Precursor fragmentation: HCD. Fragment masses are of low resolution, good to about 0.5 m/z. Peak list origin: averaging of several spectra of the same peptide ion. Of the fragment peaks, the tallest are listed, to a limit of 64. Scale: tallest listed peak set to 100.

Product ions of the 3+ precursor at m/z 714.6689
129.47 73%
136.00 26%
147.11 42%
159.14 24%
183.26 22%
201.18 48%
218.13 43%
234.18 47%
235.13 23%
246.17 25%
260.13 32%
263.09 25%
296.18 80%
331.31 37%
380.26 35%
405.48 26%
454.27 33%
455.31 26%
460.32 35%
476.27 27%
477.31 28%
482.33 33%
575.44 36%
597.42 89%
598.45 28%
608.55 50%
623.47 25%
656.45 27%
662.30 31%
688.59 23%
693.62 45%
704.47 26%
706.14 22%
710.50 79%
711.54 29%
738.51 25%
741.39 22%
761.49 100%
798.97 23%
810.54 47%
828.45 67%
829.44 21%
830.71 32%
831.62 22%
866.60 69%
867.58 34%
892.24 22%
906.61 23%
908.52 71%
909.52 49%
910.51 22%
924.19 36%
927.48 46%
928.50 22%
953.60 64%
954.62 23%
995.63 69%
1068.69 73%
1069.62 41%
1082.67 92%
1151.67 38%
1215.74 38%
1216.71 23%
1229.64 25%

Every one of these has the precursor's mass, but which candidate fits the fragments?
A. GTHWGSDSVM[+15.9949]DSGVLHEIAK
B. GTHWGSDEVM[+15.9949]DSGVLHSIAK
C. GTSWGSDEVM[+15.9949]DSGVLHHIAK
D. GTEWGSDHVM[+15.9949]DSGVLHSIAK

A
In terms of matched b and y ions, the counts are 22 for A, 11 for B, 8 for C and 7 for D.

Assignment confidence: almost certain, 99%
Peak identities:
  147.11 y1
  218.13 y2
  331.31 y3
  460.32 y4
  597.42 y5
  710.50 y6
  405.48 y7++
  866.60 y8
  953.60 y9
  477.31 y9++
  1068.69 y10
  1215.74 y11
  608.55 y11++
  924.19 y17++
  662.30 y18+++
  296.18 b3
  482.33 b4
  741.39 b7
  828.45 b8
  927.48 b9
  906.61 b17++
  598.45 y5 iso1
  711.54 y6 iso1
  829.44 b8 iso1
  867.58 y8 iso1
  928.50 b9 iso1
  954.62 y9 iso1
  1069.62 y10 iso1
  1216.71 y11 iso1